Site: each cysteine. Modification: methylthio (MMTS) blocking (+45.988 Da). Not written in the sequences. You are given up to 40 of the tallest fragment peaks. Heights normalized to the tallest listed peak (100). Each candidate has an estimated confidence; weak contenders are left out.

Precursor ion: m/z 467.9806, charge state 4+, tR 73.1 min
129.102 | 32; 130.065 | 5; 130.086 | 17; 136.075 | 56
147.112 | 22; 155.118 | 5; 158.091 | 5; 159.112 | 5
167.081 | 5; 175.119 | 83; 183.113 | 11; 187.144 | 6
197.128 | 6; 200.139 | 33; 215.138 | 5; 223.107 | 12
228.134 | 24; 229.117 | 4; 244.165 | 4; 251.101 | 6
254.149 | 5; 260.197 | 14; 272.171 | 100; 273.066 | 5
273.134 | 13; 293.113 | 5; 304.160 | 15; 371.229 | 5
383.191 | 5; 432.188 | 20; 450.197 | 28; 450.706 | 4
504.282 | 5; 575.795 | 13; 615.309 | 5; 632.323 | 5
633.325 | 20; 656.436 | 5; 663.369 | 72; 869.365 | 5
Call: NIVQYPSVVADDHHM(ox)K (possible, 45%); alternatively none of these (possible, 55%)
Peak identities: y1 at 147.112, y7 at 869.365, b2 at 228.134, y1-H2O at 129.102, y1-NH3 at 130.086, a2 at 200.139, internal IVQY at 504.282, imm Y at 136.075

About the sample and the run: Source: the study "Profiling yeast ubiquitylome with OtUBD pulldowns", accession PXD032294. The sample was obtained from Saccharomyces cerevisiae. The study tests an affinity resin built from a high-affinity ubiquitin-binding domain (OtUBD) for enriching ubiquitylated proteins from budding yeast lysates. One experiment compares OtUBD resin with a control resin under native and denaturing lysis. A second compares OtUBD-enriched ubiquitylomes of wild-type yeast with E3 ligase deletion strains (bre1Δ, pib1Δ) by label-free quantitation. Recorded for this sample: material: whole cell lysate, affinity pulldown eluate; medium: YPD; time: mid-exponential phase. Peptides were generated by digestion with trypsin. Run on Q Exactive.